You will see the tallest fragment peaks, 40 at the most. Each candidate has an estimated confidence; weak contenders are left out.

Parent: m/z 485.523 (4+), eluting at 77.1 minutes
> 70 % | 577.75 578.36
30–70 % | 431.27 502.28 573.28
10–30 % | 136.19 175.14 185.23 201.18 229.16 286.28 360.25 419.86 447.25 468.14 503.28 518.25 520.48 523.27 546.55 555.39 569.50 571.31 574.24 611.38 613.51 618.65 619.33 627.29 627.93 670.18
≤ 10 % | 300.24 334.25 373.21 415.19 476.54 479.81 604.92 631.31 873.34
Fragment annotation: 175.14 -> y1, 360.25 -> y3, 431.27 -> y4, 502.28 -> y5, 573.28 -> y6, 300.24 -> b5²⁺, 520.48 -> b9²⁺, 577.75 -> b10²⁺, 627.29 -> b11²⁺, 229.16 -> y2-NH3, 571.31 -> a5 or y16³⁺, 503.28 -> y5 isotope, 574.24 -> y6 isotope
Proposed sequence: RAELEAK[Carbamidomethyl]LADVLAAANAR
Conf.: 80%
Other candidates: none of these, probability 20%
Precursor neutral mass: 1938.063 Da

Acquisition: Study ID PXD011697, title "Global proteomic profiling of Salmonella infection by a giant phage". Sample: Salmonella phage SPN3US. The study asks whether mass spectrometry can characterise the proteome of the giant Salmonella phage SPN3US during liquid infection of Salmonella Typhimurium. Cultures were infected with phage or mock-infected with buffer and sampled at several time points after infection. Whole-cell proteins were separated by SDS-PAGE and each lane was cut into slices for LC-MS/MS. Protease for the digest: trypsin. What were the spectra measured on? Orbitrap Fusion Lumos. MS2 resolution: low (0.5 m/z tolerance).